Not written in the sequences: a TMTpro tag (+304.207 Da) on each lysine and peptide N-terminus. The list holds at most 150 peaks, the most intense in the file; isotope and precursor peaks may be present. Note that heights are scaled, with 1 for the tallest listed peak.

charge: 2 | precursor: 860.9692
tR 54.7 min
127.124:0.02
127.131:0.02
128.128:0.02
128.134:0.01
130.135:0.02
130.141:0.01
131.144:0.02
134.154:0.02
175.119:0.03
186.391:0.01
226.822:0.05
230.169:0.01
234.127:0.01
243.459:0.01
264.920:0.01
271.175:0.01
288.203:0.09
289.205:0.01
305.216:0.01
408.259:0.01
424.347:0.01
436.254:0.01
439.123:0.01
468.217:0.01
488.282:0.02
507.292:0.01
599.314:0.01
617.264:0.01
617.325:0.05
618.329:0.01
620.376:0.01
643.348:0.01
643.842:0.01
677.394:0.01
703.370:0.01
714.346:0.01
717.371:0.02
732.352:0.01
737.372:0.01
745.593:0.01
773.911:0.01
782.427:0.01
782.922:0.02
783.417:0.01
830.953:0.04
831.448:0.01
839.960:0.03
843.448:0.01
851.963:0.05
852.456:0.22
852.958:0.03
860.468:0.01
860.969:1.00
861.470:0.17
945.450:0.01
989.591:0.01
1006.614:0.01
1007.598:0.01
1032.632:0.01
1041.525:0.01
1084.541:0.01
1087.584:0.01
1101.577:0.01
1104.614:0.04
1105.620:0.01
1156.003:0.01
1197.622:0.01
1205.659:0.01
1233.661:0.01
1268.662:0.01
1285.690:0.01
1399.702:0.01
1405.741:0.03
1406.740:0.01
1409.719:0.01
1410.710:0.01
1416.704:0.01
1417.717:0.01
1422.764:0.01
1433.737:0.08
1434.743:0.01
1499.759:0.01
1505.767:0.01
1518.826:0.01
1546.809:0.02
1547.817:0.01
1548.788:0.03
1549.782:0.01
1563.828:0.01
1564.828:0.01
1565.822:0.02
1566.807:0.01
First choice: MALGGVRDEAEIR, very high
Modified residues: only the fixed ones; Elemental formula: C66[13C]7H126N20[15N]2O23S; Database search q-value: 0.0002; Observed mass: 1719.924 Da; Stretches of unproven order: G5-R7, A10-E11
Peak identities: reporter at 127.124, reporter at 127.131, reporter at 128.128, reporter at 128.134, reporter at 130.135, reporter at 130.141, reporter at 131.144, reporter at 134.154, y1 at 175.119, y2-NH3 at 271.175, y2 at 288.203, y2 M+1 at 289.205, intact tag at 305.216, a1 at 408.259, b1 at 436.254, y4 at 488.282, b2 at 507.292, y5-H2O at 599.314, y5 at 617.325, y5 M+1 at 618.329, b3 at 620.376, y12++ at 643.348, b10-H2O++ at 643.842, b4 at 677.394, y6-H2O at 714.346, b11++ at 717.371, y6 at 732.352, b12++ at 773.911, prec-H2O++ at 851.963, prec-NH3++ at 852.456, prec-NH3++ M+1 at 852.958, prec++ at 860.969, prec++ M+1 at 861.470, b7 at 989.591, y10-NH3 at 1084.541, b8-NH3 at 1087.584, b8 at 1104.614, b8 M+1 at 1105.620, y11-NH3 at 1197.622, a9 at 1205.659, b9 at 1233.661, y12-NH3 at 1268.662, y12 at 1285.690, a11 at 1405.741, a11 M+1 at 1406.740, b11-NH3 at 1416.704, b11-NH3 M+1 at 1417.717, b11 at 1433.737, b11 M+1 at 1434.743, a12 at 1518.826, b12 at 1546.809, b12 M+1 at 1547.817

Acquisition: Cleaved with trypsin. The experiment used Orbitrap Fusion Lumos as its mass spectrometer.